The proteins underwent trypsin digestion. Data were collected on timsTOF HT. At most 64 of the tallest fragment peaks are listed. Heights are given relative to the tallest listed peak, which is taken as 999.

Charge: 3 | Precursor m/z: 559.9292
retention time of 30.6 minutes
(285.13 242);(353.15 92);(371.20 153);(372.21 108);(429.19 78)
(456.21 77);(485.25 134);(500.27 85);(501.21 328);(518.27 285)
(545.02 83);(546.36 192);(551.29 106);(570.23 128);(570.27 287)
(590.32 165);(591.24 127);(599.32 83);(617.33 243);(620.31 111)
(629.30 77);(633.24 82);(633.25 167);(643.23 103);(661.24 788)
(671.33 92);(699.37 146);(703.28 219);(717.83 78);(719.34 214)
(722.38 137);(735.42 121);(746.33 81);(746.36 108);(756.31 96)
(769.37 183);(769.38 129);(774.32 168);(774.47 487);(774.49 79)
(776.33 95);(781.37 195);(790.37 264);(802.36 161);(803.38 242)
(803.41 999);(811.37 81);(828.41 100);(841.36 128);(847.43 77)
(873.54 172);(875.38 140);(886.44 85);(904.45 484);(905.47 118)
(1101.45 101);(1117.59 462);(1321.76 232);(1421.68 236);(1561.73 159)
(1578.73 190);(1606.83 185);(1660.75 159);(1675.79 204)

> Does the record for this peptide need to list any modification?
Yes. Modification(s): carbamidomethylation on C5.

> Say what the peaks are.
b2 (285.13) | y3 (371.20) | b7-H2O(2+) (429.19) | y9-H2O(2+) (500.27) | b4 (501.21) | y4 (518.27) | y5-H2O (599.32) | y5 (617.33) | a5 (633.24) | b5-H2O (643.23) | b5 (661.24) | a6 (746.33) | b6-H2O (756.31) | b6 (774.32) | y7 (803.41) | b7 (875.38) | y8-H2O (886.44) | y8 (904.45)

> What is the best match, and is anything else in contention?
1) FHSEC(cam)ITGEVFHSK: 0.99

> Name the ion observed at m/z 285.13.
The m/z 285.13 peak is b2, meaning the first 2 residues (FH), charge 1+.

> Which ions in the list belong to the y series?
y3, y4, y5, y7 and y8.